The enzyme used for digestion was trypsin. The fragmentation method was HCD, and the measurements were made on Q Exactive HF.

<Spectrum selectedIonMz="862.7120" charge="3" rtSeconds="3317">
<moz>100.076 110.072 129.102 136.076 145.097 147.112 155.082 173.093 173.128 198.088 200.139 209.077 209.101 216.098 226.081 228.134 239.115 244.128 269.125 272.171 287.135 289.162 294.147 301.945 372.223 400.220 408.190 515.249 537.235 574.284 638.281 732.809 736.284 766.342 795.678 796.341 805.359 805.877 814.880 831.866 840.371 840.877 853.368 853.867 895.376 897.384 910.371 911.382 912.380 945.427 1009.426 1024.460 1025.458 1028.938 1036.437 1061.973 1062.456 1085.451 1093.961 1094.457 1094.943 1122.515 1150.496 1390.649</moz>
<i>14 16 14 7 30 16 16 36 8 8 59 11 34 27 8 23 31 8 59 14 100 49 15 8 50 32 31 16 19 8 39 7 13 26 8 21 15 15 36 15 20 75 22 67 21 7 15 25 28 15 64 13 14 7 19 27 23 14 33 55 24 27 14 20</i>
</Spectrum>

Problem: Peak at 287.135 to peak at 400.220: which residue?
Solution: Observed difference: 113.085. Matching residue: leucine or isoleucine (L/I). Residue mass: 113.084.

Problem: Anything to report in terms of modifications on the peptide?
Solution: Yes. To report: oxidation on M11 and oxidation on M21.

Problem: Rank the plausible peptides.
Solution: {"ATNIDDVDKTM(+15.99)DEINEQTENM(+15.99)K": "99%"}

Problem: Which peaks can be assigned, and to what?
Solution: 129.102: y1-H2O+ | 145.097: a2+ | 147.112: y1+ | 155.082: b2-H2O+ | 173.093: b2+ | 198.088: TN-H2O internal | 200.139: NI-CO internal | 216.098: TN internal | 228.134: NI internal | 244.128: DK internal | 269.125: y4++ | 287.135: b3+ | 294.147: y2+ | 372.223: a4+ | 400.220: b4+ | 408.190: y3+ | 515.249: b5+ | 537.235: y4+ | 574.284: y5-CH4SO+ | 638.281: y5+ | 732.809: b13++ | 766.342: y6+ | 895.376: y7+ | 945.427: y8-CH4SO+ | 1009.426: y8+ | 1025.458: b18++ | 1036.437: y17++ | 1085.451: y18-NH3++ | 1093.961: y18++ | 1094.457: y18++ 13C | 1122.515: y9+ | 1150.496: y19++